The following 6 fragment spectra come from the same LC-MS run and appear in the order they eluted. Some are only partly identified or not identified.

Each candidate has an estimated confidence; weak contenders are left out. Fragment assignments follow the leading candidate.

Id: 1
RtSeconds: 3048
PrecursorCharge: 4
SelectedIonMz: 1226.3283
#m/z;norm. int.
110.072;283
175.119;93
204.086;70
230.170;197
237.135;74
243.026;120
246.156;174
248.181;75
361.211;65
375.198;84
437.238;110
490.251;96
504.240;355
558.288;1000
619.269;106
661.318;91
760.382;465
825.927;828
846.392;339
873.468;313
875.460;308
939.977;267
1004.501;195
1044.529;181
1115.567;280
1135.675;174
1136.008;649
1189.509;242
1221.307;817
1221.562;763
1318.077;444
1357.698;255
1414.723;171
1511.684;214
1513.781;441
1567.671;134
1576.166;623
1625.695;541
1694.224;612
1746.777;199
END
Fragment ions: 175.12 y1; 246.16 y2; 375.20 y3; 504.24 y4; 619.27 y5; 846.39 y7; 1189.51 y10; 1746.78 y15; 1511.68 y24(2+); 361.21 b1; 490.25 b2; 661.32 b4; 760.38 b5; 873.47 b6; 1044.53 b8; 1115.57 b9; 1357.70 b11; 1414.72 b12; 1513.78 b13; 825.93 b14(2+); 875.46 b15(2+); 939.98 b16(2+); 1004.50 b17(2+); 1567.67 y25-NH3(2+); 1221.56 precursor-NH3(4+); 237.14 int. VH; 110.07 H immonium; 230.17 intact tag
Peptide call: (+229.16)-MENGVLGNALEGVHVEEEEGEK(+229.16)TEDESLVENNDNIDEEAR picked at isotope +2
Estimated confidence: high, 99%
Organism: Homo sapiens

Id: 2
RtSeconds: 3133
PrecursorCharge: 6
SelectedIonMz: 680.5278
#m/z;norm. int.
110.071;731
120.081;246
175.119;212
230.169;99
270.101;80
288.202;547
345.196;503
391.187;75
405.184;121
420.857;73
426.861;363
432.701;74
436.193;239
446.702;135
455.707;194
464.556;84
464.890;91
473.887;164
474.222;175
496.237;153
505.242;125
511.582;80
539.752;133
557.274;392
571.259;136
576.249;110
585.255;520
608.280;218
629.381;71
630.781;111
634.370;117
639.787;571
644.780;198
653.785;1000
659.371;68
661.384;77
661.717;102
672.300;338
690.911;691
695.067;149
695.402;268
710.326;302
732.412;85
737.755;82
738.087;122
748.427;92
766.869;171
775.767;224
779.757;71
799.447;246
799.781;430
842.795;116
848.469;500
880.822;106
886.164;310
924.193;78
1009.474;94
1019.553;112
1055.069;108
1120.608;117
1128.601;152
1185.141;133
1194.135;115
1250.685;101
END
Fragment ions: 175.12 y1; 288.20 y2; 659.37 y5; 634.37 y10(2+); 690.91 y11(2+); 748.43 y12(2+); 661.38 y14(3+); 695.07 y15(3+); 737.76 y16(3+); 775.77 y17(3+); 799.45 y18(3+); 848.47 y19(3+); 886.16 y20(3+); 345.20 b1; 557.27 b3; 672.30 b4; 405.18 b5(2+); 455.71 b6(2+); 1009.47 b7; 505.24 b7(2+); 446.70 b6-H2O(2+); 496.24 b7-H2O(2+); 110.07 H immonium; 120.08 F immonium; 230.17 intact tag; 661.72 y14(3+)+i; 695.40 y15(3+)+i; 738.09 y16(3+)+i; 799.78 y18(3+)+i
Peptide call: [+229.1629]-DPDDHTVC[+58.0055]HLLFANQTEK[+229.1629]DILLRPELEELR picked at isotope +2
Estimated confidence: medium, 80%
Not ruled out: [+229.1629]-DPDDHTVC[+58.0055]HLLFAN[+0.9840]QTEK[+229.1629]DILLRPELEELR picked at isotope +1 (very low, 5%)
Organism: Homo sapiens

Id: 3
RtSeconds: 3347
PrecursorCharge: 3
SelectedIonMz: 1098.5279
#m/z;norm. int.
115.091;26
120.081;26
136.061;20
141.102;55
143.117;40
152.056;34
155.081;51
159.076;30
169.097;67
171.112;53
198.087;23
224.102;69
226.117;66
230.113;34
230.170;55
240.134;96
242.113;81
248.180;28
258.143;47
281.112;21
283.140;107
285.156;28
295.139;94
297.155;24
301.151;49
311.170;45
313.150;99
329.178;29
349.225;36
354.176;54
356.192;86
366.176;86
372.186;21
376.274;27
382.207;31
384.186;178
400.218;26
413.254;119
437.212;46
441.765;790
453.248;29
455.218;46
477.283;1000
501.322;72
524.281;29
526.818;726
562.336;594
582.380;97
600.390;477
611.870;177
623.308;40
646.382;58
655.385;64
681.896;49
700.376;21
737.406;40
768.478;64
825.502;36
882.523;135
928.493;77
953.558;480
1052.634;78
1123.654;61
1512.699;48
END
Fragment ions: none
Peptide call: no peptide assigned

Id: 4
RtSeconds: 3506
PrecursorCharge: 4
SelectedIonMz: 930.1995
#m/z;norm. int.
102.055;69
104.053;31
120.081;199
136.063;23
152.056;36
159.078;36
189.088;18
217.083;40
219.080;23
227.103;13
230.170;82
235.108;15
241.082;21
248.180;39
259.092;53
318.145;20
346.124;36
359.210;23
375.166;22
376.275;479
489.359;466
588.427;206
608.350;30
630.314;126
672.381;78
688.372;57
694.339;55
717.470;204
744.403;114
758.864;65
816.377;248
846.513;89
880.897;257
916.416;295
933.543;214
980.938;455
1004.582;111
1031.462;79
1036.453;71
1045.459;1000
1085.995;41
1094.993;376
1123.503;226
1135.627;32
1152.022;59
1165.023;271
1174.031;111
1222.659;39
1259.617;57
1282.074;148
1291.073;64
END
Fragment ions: 376.28 y1; 489.36 y2; 588.43 y3; 717.47 y4; 846.51 y5; 933.54 y6; 1004.58 y7; 1135.63 y8; 1222.66 y9; 359.21 b1; 688.37 b4; 1259.62 b8; 630.31 b8(2+); 694.34 b9(2+); 758.86 b10(2+); 816.38 b11(2+); 880.90 b12(2+); 916.42 b13(2+); 980.94 b14(2+); 1045.46 b15(2+); 1094.99 b16(2+); 1123.50 b17(2+); 1174.03 b18(2+); 1291.07 b20(2+); 1036.45 b15-H2O(2+); 1086.00 b16-H2O(2+); 1165.02 b18-H2O(2+); 1282.07 b20-H2O(2+); 159.08 int. GT; 189.09 int. TD-CO; 217.08 int. TD; 219.08 int. SM; 235.11 int. FS; 241.08 int. EE-H2O; 259.09 int. EE; 346.12 int. SEE; 102.06 E immonium; 104.05 M immonium; 120.08 F immonium; 230.17 intact tag
Peptide call: (+229.16)-ELTDRNWDQEDEAEEVGTFSMASEEVLK(+229.16) picked at isotope +2
Estimated confidence: high, 99%
Organism: Homo sapiens

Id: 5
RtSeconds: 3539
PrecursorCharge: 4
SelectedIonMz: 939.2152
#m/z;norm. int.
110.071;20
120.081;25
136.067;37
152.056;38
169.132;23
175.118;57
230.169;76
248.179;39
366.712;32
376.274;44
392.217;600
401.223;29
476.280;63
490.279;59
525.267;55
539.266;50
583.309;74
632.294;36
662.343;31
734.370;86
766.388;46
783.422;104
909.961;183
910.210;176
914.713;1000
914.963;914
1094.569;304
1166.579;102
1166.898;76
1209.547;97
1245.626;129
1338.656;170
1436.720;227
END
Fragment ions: 175.12 y1; 490.28 y4; 766.39 y6; 1209.55 y10; 1094.57 y16(2+); 1166.58 y18(2+); 1245.63 y20(2+); 1338.66 y22(2+); 1436.72 y24(2+); 539.27 b8(2+); 632.29 b10(2+); 783.42 b6-H3PO4; 392.22 b6-H3PO4(2+); 583.31 b10-H3PO4(2+); 662.34 b12-H3PO4(2+); 734.37 b14-H3PO4(2+); 120.08 F immonium; 230.17 intact tag
Peptide call: (+229.16)-SRSPGS(+79.97)PVGEGTGSPPK(+229.16)WQIGEQEFEALMR picked at isotope +1
Estimated confidence: medium, 65%
Not ruled out: (+229.16)-SRS(+79.97)PGSPVGEGTGSPPK(+229.16)WQIGEQEFEALMR picked at isotope +1 (very low, 20%); (+229.16)-S(+79.97)RSPGSPVGEGTGSPPK(+229.16)WQIGEQEFEALMR picked at isotope +1 (very low, 5%)
Organism: Homo sapiens

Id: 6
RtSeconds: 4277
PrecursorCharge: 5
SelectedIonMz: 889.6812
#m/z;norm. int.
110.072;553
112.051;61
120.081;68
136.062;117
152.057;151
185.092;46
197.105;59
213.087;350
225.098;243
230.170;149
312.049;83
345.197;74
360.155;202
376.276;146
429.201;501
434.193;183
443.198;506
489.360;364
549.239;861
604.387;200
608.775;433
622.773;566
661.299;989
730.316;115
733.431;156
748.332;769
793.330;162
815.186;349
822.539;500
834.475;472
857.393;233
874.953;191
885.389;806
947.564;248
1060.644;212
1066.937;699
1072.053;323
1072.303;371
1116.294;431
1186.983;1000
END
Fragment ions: 376.28 y1; 489.36 y2; 604.39 y3; 733.43 y4; 834.48 y5; 947.56 y6; 1060.64 y7; 822.54 y10(2+); 815.19 y15(3+); 345.20 b1; 661.30 b5; 748.33 b6; 885.39 b7; 443.20 b7(2+); 549.24 b9(2+); 622.77 b10(2+); 793.33 b13(2+); 730.32 b6-H2O; 434.19 b7-H2O(2+); 857.39 a7; 185.09 int. PD-CO; 197.11 int. SH-CO; 213.09 int. PD; 225.10 int. SH; 360.16 int. PDF; 110.07 H immonium; 120.08 F immonium; 230.17 intact tag
Peptide call: (+229.16)-DGSGDSHPDFPEDADIDLK(+229.16)DVDK(+229.16)ILLITEDLK(+229.16) picked at isotope +2
Estimated confidence: high, 99%
Organism: Homo sapiens

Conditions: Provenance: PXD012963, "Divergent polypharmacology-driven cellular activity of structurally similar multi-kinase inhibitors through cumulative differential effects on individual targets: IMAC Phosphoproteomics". Organism(s): Homo sapiens. The study compares two structurally related multi-kinase inhibitors, foretinib and cabozantinib, in lung cancer cells to explain their different anticancer activity. This dataset holds IMAC phosphoproteomics of H1155 cells treated with either drug or DMSO in duplicate, with all six samples combined in one TMT 6-plex pool and split into fractions. Sample details: strain: NCI-H1155; material: cells; health: lung cancer cell line; dose: 1 µM; time: 3 h; extract: IMAC phosphopeptide enrichment; tmt channels: DMSO vehicle, foretinib, cabozantinib (duplicates each). Cleaved with trypsin. These spectra were measured on Q Exactive.